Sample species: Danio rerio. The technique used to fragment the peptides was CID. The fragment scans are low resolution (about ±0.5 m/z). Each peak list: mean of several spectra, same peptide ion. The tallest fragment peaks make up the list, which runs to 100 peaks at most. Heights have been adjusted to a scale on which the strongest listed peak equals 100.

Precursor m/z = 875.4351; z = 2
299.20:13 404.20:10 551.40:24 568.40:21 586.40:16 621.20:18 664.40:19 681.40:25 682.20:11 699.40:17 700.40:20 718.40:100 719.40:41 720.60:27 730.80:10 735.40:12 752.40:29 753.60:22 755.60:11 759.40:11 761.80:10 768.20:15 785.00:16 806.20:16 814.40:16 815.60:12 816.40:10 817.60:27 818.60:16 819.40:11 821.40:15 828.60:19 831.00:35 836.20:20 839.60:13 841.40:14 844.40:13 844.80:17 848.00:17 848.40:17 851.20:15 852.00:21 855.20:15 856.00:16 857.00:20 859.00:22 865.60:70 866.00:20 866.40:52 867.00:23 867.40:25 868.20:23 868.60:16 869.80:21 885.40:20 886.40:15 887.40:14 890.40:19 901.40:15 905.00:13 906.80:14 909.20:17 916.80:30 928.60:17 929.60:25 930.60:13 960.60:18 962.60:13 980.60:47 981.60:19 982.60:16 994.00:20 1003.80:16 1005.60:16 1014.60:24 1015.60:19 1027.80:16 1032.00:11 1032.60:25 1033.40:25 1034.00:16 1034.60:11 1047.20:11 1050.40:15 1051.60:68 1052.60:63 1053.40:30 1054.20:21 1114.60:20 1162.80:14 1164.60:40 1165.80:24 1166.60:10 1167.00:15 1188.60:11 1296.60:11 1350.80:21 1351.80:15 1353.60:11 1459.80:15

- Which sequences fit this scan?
  TLGQWIADFPGC[Carbamidomethyl]LGSK (99%)

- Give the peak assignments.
  404.20 [y4], 568.40 [b5-H2O], 586.40 [b5], 681.40 [b6-H2O], 699.40 [b6], 700.40 [y7-H2O], 718.40 [y7], 719.40 [y7 iso1], 752.40 [b7-H2O], 865.60 [y8], 980.60 [y9], 981.60 [y9 iso1], 1014.60 [b9-H2O], 1032.60 [b9], 1051.60 [y10], 1164.60 [y11], 1350.80 [y12], 1351.80 [y12 iso1], 1459.80 [b13]

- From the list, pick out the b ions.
  b5, b6, b9 and b13.

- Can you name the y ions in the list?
  y4, y7, y8, y9, y10, y11 and y12.

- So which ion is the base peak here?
  The ion at m/z 718.40 is y7, corresponding to the last 7 residues (PGCLGSK), charge 1+.

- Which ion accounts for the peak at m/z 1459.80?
  That peak, m/z 1459.80, is b13: the first 13 residues (TLGQWIADFPGCL), charge 1+.